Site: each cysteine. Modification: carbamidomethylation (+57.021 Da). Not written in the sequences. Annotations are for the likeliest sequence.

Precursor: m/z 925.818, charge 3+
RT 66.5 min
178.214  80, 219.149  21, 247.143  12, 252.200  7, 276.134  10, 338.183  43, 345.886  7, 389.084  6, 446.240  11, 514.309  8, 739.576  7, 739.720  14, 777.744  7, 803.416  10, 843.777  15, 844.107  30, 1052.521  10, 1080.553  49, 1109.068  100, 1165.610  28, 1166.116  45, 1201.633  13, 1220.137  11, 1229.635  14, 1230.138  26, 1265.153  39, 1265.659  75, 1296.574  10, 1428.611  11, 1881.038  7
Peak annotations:
y19^2: 1109.068
y23^2 M+1: 1265.659
y18^2: 1080.553
y20^2 M+1: 1166.116
y2: 338.183
y23^2: 1265.153
y23^3 M+1: 844.107
y20^2: 1165.610
y22^2 M+1: 1230.138
a2: 219.149
y23^3: 843.777
y22^2: 1229.635
b2: 247.143
b5: 446.240
y14^2: 803.416
Candidate: FVAGALGPTNK[GG]TLSVSPSVERPDYR
How sure: very likely, 90%
Formula: C122H195N35O39 | Calculated monoisotopic mass: 2774.4351 Da | Bond coverage: 7 of 24 | From protein: Methionine synthase (MTR, Q99707) | Observed mass: 2774.432 Da

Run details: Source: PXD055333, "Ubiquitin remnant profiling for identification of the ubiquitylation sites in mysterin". The sample analysed here came from Homo sapiens. The study maps ubiquitylation sites in the ubiquitin ligase mysterin by ubiquitin remnant (K-ε-GG) profiling. HEK293T cells transiently expressed FLAG-tagged wild-type mysterin or its RING finger, RZ finger, ATPase, or combined mutants, or an empty mock control, each in duplicate. Experimental condition: strain: HEK293T; material: cells; genotype: mysterin RING finger mutant (H4014N) overexpression; extract: K-ε-GG ubiquitin remnant peptide enrichment. The protease used was trypsin. Fragment spectra were generated by HCD and measured on Orbitrap Fusion Lumos.